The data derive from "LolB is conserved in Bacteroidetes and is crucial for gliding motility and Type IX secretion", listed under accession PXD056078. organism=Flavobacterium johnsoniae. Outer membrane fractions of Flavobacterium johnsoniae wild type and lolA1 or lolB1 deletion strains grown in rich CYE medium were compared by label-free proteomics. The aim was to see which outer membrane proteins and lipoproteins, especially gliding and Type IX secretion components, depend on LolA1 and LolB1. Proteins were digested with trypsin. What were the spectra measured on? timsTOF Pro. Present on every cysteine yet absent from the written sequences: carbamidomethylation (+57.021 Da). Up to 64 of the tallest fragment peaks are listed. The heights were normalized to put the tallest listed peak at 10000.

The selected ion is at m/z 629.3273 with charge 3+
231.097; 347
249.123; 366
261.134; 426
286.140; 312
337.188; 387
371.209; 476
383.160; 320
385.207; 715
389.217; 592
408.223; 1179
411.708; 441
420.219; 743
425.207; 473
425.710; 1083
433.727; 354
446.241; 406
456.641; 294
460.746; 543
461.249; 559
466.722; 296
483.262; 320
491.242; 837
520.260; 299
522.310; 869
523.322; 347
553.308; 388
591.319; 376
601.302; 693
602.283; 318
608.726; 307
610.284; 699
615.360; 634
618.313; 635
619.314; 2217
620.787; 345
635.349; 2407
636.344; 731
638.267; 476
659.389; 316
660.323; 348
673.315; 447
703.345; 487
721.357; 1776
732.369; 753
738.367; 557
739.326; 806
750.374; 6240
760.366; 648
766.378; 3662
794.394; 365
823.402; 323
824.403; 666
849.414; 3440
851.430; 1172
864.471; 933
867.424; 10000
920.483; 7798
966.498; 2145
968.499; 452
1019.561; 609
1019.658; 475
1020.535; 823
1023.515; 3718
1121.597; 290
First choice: KPYTEFTVGLDNLGFGK (firm, 99%)
Mods: none | Mass error: -1.1 ppm | Share of listed intensity explained: 72% | Bonds covered: 9 of 16 | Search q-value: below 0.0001 | From protein: CarboxypepD_reg-like domain-containing protein (SAMN05444388_103111, A0A1M5KKC6) | Residues: 781-797 | Species: Flavobacterium johnsoniae | Order not shown by the fragments: K1-Y3, T4-E5, N12-L13, G14-K17
Fragment assignments:
mz,ion
867.42,b7+
920.48,y9+
750.37,y7+
1023.52,b9+
766.38,b6+
849.41,b7-H2O+
635.35,y6+
619.31,b5+
966.50,b8+
408.22,y4+
425.71,b7-NH3++
739.33,int(PYTEFT)
732.37,y7-H2O+
385.21,int(VGLD)
601.30,b5-H2O+
618.31,y6-NH3+
1019.56,y10+
389.22,b3+
461.25,y9++ iso1
460.75,y9++
371.21,b3-H2O+
425.21,b7-H2O++
249.12,int(FT)
231.10,int(TE)
602.28,b5-NH3+
286.14,int(GLD)